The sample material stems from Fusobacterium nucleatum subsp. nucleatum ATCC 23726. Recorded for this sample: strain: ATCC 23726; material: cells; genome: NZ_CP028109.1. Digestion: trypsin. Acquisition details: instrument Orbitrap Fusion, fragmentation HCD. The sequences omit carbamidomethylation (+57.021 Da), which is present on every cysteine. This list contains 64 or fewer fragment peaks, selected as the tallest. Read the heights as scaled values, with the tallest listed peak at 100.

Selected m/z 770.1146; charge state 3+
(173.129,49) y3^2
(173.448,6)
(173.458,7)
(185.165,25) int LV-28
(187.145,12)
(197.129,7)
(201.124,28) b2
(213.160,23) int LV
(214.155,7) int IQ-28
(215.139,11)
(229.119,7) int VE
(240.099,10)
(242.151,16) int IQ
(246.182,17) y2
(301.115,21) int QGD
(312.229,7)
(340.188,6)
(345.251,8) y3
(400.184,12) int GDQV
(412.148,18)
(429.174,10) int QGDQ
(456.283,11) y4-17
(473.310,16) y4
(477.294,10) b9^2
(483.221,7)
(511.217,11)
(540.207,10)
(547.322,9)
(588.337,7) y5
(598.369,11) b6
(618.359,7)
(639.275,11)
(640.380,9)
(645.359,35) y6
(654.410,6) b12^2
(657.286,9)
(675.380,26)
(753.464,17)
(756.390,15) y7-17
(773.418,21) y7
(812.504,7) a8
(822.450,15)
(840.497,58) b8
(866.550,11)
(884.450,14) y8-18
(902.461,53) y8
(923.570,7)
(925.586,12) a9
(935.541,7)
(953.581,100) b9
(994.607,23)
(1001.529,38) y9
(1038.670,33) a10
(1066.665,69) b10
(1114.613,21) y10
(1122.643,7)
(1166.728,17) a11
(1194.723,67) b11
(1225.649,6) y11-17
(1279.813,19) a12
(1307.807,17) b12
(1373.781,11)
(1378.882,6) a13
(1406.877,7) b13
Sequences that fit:
1) SLAGLRLELIQLVEQGDQVVK	99%
Mods: none
Molecular formula: C102H178N28O32
Calculated mass: 2307.3162 Da
Mass error: +2.5 ppm
Share of listed intensity explained: 76%
Backbone bonds with an ion: 14 of 20
From protein: Autotransporter beta-domain protein (HMPREF0397_1159, D5RD74)
Observed mass: 2307.322 Da
Residues the ladder does not order: S1-L2, A3-R6, L7-E8, V20-K21